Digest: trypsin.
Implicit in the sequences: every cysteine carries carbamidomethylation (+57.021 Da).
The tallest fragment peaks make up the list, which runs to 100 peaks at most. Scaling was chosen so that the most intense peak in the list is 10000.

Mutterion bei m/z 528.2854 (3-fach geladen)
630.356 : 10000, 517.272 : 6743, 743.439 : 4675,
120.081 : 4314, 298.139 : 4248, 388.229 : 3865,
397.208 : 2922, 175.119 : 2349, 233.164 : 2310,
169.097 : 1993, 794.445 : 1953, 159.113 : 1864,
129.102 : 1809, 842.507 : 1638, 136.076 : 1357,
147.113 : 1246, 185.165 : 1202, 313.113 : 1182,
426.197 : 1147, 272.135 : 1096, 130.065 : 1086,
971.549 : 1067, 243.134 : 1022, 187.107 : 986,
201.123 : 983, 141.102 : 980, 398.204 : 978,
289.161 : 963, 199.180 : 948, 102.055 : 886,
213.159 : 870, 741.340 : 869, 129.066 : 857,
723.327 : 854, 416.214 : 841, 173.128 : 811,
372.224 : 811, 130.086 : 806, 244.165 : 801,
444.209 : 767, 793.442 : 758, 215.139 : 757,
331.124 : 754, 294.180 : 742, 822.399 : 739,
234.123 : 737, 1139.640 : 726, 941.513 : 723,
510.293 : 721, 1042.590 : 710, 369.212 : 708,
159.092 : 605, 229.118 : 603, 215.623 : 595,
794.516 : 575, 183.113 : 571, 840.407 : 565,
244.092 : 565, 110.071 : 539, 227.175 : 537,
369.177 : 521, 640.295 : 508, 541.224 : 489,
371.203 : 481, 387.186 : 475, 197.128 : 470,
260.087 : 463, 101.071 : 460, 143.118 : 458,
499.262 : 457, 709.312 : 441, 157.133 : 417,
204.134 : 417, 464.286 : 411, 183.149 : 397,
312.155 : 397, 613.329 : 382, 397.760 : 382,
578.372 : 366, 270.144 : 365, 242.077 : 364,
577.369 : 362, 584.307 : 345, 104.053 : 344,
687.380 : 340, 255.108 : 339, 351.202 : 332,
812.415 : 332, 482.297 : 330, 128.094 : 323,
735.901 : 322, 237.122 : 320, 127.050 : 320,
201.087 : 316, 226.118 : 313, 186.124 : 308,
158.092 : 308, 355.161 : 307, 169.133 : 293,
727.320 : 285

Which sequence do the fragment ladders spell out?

Precursor m/z 528.2854 at 3+ works out to 1581.834 Da neutral mass.

y-ion ladder, read starting at the C-terminus, from H2O plus a proton (19.018):
y1 175.119: +156.101 = R
y2 289.161: +114.042 = N
y3 388.229: +99.068 = V
y4 517.272: +129.043 = E
y5 630.356: +113.084 = L/I
y6 743.439: +113.083 = L/I
y7 842.507: +99.068 = V
y8 971.549: +129.042 = E
y9 1042.590: +71.041 = A
y10 1139.640: +97.050 = P
Last y -> MH+ (whole peptide): 443.20 = a stretch that the mass alone does not identify

Take a proton (1.007) as the start and read the b series from the N-terminus:
b? 129.066: +128.059 = a gap that could be Q, or A + G
b? 244.092: +115.026 = D
b? 331.124: +87.032 = S
b? 444.209: +113.085 = L/I
b? 741.340: +297.131 = a stretch that the mass alone does not identify
b? 840.407: +99.067 = V

That gives [gap 128.059]DSLPAEVLLEVNR; these steps do not settle the rest. Leu and Ile weigh the same, so both are written L.

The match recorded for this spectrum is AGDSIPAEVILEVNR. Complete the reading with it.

128.059: AG, 128.059 by calculation
Peptide mass: 1581.836 Da (calculated).

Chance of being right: 0.99
Explained peaks: 101.071 a2; 102.055 E immonium; 129.066 b2; 141.102 PA-CO internal; 158.092 y1-NH3; 169.097 PA internal; 173.128 SI-CO internal; 175.119 y1; 183.113 SI-H2O internal; 185.165 VI-CO internal; 199.180 IL-CO internal; 201.087 AE internal; 201.123 SI internal; 213.159 VI internal; 215.139 LE-CO internal; 227.175 IL internal; 229.118 EV internal; 242.077 GDS-H2O internal; 243.134 LE internal; 244.092 b3; 260.087 GDS internal; 272.135 y2-NH3; 289.161 y2; 298.139 PAE internal; 313.113 b4-H2O; 331.124 b4; 369.212 SIPA internal; 371.203 y3-NH3; 372.224 y6(2+); 388.229 y3; 397.208 PAEV internal; 416.214 a5; 426.197 b5-H2O; 444.209 b5; 499.262 y4-H2O; 510.293 PAEVI internal; 517.272 y4; 613.329 y5-NH3; 630.356 y5; 723.327 b8-H2O; 741.340 b8; 743.439 y6; 812.415 a9; 822.399 b9-H2O; 840.407 b9; 842.507 y7; 971.549 y8; 1042.590 y9; 1139.640 y10